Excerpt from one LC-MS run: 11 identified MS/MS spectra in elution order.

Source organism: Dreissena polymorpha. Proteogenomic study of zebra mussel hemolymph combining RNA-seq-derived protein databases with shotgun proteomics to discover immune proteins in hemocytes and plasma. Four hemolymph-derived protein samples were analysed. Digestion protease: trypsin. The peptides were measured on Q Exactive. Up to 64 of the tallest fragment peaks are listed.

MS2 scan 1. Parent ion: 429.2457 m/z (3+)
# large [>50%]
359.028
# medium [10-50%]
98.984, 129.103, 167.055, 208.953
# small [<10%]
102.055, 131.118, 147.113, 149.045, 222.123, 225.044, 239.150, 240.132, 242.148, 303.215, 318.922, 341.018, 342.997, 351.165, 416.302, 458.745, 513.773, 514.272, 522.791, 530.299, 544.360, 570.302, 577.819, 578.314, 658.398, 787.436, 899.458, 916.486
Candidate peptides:
- IQKEENQLRK - 99%
PTMs: none | Elemental formula: C54H96N18O18 | Matched intensity: 27%
Interpreted peaks:
y1 +K: 147.113
y2 +R: 303.215
y3 +L: 416.302
y4 +Q: 544.360
y5 +N: 658.398
y6 +E: 787.436
y7 +E: 916.486
y7²⁺: 458.745
y8²⁺ +K: 522.791
b2 +IQ: 242.148
b9²⁺: 570.302
y1-H2O: 129.103
y7-NH3: 899.458
y8-NH3²⁺: 514.272
y9-H2O²⁺: 577.819
y9-NH3²⁺: 578.314
Imm-E: 102.055

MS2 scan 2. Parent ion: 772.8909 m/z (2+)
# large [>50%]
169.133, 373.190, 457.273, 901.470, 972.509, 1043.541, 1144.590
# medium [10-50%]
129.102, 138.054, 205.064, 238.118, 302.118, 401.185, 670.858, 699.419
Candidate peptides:
- M[Oxidation]GPVTAASDNKPNVK - 99%
PTMs: oxidation on M1 | Elemental formula: C64H109N19O23S | Matched intensity: 88% | Protein's organism: Dreissena polymorpha
Interpreted peaks:
y4: 457.273
y6 +NK: 699.419
y8 +SD: 901.470
y9 +A: 972.509
y10 +A: 1043.541
y11 +T: 1144.590
y13²⁺ +PV: 670.858
b2 +M[Oxidation]G: 205.064
b3 +P: 302.118
b4 +V: 401.185
y1-H2O: 129.102
b3-CH4SO: 238.118
a4: 373.190

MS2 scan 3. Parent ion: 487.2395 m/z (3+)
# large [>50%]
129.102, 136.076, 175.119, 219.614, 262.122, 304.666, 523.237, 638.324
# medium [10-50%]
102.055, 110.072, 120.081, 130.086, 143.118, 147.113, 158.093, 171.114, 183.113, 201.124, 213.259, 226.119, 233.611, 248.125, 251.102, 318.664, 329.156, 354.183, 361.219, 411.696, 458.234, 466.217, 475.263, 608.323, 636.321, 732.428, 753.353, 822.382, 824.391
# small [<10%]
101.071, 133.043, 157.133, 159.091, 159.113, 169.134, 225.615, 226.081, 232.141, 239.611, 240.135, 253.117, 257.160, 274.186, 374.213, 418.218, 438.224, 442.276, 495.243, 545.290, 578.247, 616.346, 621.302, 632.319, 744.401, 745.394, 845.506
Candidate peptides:
- GRDHGLADYNSVR - 99%
PTMs: none | Elemental formula: C60H94N22O21 | Matched intensity: 59% | Protein's organism: Dreissena polymorpha
Interpreted peaks:
y1 +R: 175.119
y2 +V: 274.186
y3 +S: 361.219
y4 +N: 475.263
y5 +Y: 638.324
y6 +D: 753.353
y7 +A: 824.391
b3 +GRD: 329.156
b4 +H: 466.217
b4²⁺: 233.611
b5 +G: 523.237
b5²⁺: 262.122
b6 +L: 636.321
b6²⁺: 318.664
b7²⁺ +A: 354.183
b8 +D: 822.382
b8²⁺: 411.696
y1-NH3: 158.093
y2-NH3: 257.160
y4-NH3: 458.234
y5-NH3: 621.302
b5-H2O²⁺: 253.117
a4: 438.224
a5: 495.243
a6: 608.323
internal GL-CO: 143.118
internal GL: 171.114
Imm-H: 110.072
Imm-Y: 136.076

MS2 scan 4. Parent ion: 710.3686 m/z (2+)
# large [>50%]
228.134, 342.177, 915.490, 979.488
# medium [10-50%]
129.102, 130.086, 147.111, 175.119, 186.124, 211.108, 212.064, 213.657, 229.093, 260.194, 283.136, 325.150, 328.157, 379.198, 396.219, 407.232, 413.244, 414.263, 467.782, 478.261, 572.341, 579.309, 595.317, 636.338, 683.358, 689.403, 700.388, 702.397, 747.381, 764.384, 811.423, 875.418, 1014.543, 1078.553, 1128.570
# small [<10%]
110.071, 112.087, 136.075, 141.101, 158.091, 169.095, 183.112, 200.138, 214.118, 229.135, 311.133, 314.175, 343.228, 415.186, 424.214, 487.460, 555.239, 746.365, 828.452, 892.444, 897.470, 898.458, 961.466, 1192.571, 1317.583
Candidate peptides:
- INNVSQQGTAM[Oxidation]IK - 99%
PTMs: oxidation on M11 | Elemental formula: C58H102N18O21S | Matched intensity: 60%
Interpreted peaks:
y1 +K: 147.111
y2 +I: 260.194
y3 +M[Oxidation]: 407.232
y4 +A: 478.261
y5 +T: 579.309
y6 +G: 636.338
y7 +Q: 764.384
y8 +Q: 892.444
y9 +S: 979.488
y10 +V: 1078.553
y11 +N: 1192.571
b2 +IN: 228.134
b3 +N: 342.177
y1-H2O: 129.102
y1-NH3: 130.086
y6-CH4SO: 572.341
y7-NH3: 747.381
y8-CH4SO: 828.452
y8-NH3: 875.418
y9-H2O: 961.466
b2-NH3: 211.108
b3-NH3: 325.150
b4-NH3: 424.214
a2: 200.138
a3: 314.175
internal NV-CO: 186.124
internal NV: 214.118
internal NN: 229.093
internal NNV: 328.157

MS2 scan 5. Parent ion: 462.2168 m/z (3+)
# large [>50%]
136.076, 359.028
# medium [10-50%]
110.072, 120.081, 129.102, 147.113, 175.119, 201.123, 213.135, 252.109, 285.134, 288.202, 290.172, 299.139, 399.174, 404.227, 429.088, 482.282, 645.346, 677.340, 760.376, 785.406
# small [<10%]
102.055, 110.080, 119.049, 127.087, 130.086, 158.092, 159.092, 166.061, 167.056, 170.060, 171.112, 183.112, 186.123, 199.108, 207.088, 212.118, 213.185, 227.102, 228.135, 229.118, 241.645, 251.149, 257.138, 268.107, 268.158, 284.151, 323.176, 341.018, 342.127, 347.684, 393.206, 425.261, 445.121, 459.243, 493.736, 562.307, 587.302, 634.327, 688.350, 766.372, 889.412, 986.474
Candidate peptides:
- FHNPEDYGHLR - 99%
PTMs: none | Elemental formula: C62H85N19O18 | Matched intensity: 45% | Protein's organism: Dreissena polymorpha
Interpreted peaks:
y1 +R: 175.119
y2 +L: 288.202
y3 +H: 425.261
y3²⁺: 213.135
y4 +G: 482.282
y4²⁺: 241.645
y5 +Y: 645.346
y5²⁺: 323.176
y6 +D: 760.376
y7 +E: 889.412
y8 +P: 986.474
y8²⁺: 493.736
b2 +FH: 285.134
b3 +N: 399.174
y1-NH3: 158.092
a2: 257.138
internal PE-CO: 199.108
internal PE: 227.102
internal HL: 251.149
internal HN: 252.109
internal PED: 342.127
Imm-E: 102.055
Imm-H: 110.072
Imm-F: 120.081
Imm-Y: 136.076

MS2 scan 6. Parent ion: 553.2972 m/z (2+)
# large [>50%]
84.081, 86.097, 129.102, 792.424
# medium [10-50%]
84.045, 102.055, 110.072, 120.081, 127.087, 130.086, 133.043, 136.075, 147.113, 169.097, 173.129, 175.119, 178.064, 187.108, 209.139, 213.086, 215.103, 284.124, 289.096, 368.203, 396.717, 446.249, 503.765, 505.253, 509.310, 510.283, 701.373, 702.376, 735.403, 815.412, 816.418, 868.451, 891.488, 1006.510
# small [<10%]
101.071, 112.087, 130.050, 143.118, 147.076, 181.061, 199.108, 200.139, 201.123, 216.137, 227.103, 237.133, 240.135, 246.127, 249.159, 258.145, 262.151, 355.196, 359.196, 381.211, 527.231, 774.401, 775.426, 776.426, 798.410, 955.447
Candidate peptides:
- VDVGPEKFSK - 99%
PTMs: none | Elemental formula: C50H80N12O16 | Matched intensity: 52% | Protein's organism: Dreissena polymorpha
Interpreted peaks:
y1 +K: 147.113
y3 +FS: 381.211
y4 +K: 509.310
y6 +PE: 735.403
y6²⁺: 368.203
y7 +G: 792.424
y7²⁺: 396.717
y8 +V: 891.488
y8²⁺: 446.249
y9 +D: 1006.510
y9²⁺: 503.765
b2 +VD: 215.103
y1-H2O: 129.102
y1-NH3: 130.086
y2-H2O: 216.137
y6-H2O²⁺: 359.196
y7-H2O: 774.401
a2: 187.108
internal GPE: 284.124
internal PEK: 355.196
Imm-E-H2O: 84.045
Imm-K-NH3: 84.081
Imm-E: 102.055
Imm-F: 120.081

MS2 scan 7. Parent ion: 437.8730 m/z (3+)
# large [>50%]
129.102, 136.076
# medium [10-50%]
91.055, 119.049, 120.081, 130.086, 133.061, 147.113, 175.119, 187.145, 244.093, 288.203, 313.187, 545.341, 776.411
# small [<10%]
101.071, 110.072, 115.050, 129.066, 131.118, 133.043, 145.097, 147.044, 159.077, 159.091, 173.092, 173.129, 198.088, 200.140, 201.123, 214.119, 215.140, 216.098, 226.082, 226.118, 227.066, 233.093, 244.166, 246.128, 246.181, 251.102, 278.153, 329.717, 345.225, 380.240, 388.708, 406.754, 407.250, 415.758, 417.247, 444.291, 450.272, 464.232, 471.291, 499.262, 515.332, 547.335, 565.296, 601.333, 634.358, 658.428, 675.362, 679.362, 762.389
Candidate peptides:
- YDQEPSKWMK - 99%
PTMs: none | Elemental formula: C59H86N14O18S | Matched intensity: 43% | Protein's organism: Dreissena polymorpha
Interpreted peaks:
y1 +K: 147.113
y2 +M: 278.153
y3 +W: 464.232
y5 +SK: 679.362
y6 +P: 776.411
y6²⁺: 388.708
y1-H2O: 129.102
y1-NH3: 130.086
a2: 251.102
internal PSK: 313.187
internal PSKW: 499.262
Imm-Q: 101.071
Imm-Y: 136.076
Imm-W: 159.091
Likely interfering peptide: LSC[Carbamidomethyl]AVIGR, charge 2, m/z 438.24; its peaks: y1 175.119, b2 201.123, y3 345.225, y4 444.291, y5 515.332, y6 675.362, y7 762.389

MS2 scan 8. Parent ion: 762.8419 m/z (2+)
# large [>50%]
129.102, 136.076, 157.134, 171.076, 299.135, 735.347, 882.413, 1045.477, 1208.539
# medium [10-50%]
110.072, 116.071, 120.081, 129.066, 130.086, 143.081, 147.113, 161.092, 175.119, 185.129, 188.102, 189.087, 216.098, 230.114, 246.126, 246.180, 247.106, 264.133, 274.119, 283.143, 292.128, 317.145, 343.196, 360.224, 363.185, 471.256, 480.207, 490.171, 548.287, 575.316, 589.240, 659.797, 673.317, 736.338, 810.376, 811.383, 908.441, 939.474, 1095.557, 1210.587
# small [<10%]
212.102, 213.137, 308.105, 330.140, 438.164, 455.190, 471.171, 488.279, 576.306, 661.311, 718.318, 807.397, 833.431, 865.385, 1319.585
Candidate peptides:
- STQYYFC[Carbamidomethyl]SQNVK - 99%
PTMs: carbamidomethylation on C7 | Elemental formula: C67H97N17O22S | Matched intensity: 71% | Protein's organism: Dreissena polymorpha
Interpreted peaks:
y1 +K: 147.113
y2 +V: 246.180
y3 +N: 360.224
y4 +Q: 488.279
y5 +S: 575.316
y6 +C[Carbamidomethyl]: 735.347
y7 +F: 882.413
y8 +Y: 1045.477
y9 +Y: 1208.539
b2 +ST: 189.087
b3 +Q: 317.145
b4 +Y: 480.207
y1-H2O: 129.102
y1-NH3: 130.086
y3-NH3: 343.196
y4-NH3: 471.256
y6-NH3: 718.318
y7-NH3: 865.385
y10-H2O²⁺: 659.797
b2-H2O: 171.076
b3-H2O: 299.135
a2: 161.092
internal SQ-CO: 188.102
internal TQ-H2O: 212.102
internal SQ: 216.098
internal TQ: 230.114
internal QY-CO: 264.133
internal QY: 292.128
internal FC[Carbamidomethyl]: 308.105
internal SQN: 330.140
internal QYY: 455.190
internal YFC[Carbamidomethyl]: 471.171
internal C[Carbamidomethyl]SQN: 490.171
Imm-F: 120.081
Imm-Y: 136.076

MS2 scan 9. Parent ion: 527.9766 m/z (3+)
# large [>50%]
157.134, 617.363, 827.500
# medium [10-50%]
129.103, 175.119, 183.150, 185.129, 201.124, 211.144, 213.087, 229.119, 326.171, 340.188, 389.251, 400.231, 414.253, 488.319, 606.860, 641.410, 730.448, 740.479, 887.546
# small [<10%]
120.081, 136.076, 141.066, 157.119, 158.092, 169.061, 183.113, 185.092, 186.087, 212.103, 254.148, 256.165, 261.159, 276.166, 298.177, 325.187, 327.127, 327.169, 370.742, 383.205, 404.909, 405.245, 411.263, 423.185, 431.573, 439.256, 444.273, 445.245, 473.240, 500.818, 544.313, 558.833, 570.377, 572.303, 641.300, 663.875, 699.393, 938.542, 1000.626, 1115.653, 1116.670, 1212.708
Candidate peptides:
- ALANPDLFVLKPQR - 99%
PTMs: none | Elemental formula: C73H120N20O19 | Matched intensity: 39% | Protein's organism: Dreissena polymorpha
Interpreted peaks:
y1 +R: 175.119
y3 +PQ: 400.231
y5 +LK: 641.410
y6 +V: 740.479
y6²⁺: 370.742
y7 +F: 887.546
y7²⁺: 444.273
y8 +L: 1000.626
y8²⁺: 500.818
y9 +D: 1115.653
y10 +P: 1212.708
y10²⁺: 606.860
y11²⁺ +N: 663.875
y12²⁺ +A: 699.393
b2 +AL: 185.129
b3 +A: 256.165
y1-NH3: 158.092
y3-NH3: 383.205
a2: 157.134
internal PDL: 326.171
internal NPD: 327.127
internal PDLF: 473.240
internal FVLK: 488.319
internal PDLFV: 572.303
Imm-F: 120.081

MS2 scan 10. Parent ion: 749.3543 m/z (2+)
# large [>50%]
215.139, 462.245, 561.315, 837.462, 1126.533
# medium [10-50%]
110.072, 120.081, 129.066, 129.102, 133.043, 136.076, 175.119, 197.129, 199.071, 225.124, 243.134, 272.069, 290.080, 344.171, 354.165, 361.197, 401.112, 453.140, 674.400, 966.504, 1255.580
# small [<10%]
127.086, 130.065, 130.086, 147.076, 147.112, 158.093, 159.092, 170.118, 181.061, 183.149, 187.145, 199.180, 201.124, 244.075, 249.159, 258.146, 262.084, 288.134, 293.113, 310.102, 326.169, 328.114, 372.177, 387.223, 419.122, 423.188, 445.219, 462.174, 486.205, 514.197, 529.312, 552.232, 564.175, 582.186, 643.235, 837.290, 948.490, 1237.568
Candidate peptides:
- EIEC[Carbamidomethyl]EYIVTWR - 99%
PTMs: carbamidomethylation on C4 | Elemental formula: C67H100N16O21S | Matched intensity: 75% | Protein's organism: Dreissena polymorpha
Interpreted peaks:
y1 +R: 175.119
y2 +W: 361.197
y3 +T: 462.245
y4 +V: 561.315
y5 +I: 674.400
y6 +Y: 837.462
y7 +E: 966.504
y8 +C[Carbamidomethyl]: 1126.533
y9 +E: 1255.580
b2 +EI: 243.134
b3 +E: 372.177
y1-NH3: 158.093
y2-NH3: 344.171
y3-NH3: 445.219
y7-H2O: 948.490
y9-H2O: 1237.568
b2-H2O: 225.124
b3-H2O: 354.165
b4-H2O: 514.197
b5-H2O: 643.235
a2: 215.139
internal VT: 201.124
internal EC[Carbamidomethyl]-CO: 262.084
internal EC[Carbamidomethyl]-H2O: 272.069
internal TW: 288.134
internal EC[Carbamidomethyl]: 290.080
internal EY: 293.113
internal EC[Carbamidomethyl]E-H2O: 401.112
internal EC[Carbamidomethyl]E: 419.122
internal C[Carbamidomethyl]EY: 453.140
internal EC[Carbamidomethyl]EY: 582.186
Imm-C(cam): 133.043
Imm-Y: 136.076
Imm-W: 159.092

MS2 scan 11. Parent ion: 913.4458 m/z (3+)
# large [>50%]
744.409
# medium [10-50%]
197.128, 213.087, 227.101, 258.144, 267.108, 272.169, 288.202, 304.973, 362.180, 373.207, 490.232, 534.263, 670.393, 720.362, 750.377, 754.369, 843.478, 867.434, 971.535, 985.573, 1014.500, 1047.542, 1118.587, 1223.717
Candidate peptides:
- HELPGSVFFVDAM[Oxidation]SSFGAVPLDLMR - 90%
PTMs: oxidation on M13 | Elemental formula: C124H188N30O36S2 | Matched intensity: 54% | Protein's organism: Dreissena polymorpha
Interpreted peaks:
y6: 744.409
y7 +V: 843.478
y9 +GA: 971.535
y10 +F: 1118.587
b2 +HE: 267.108
b5 +LPG: 534.263
b7 +SV: 720.362
b8 +F: 867.434
b9 +F: 1014.500
b3-H2O: 362.180
internal VP: 197.128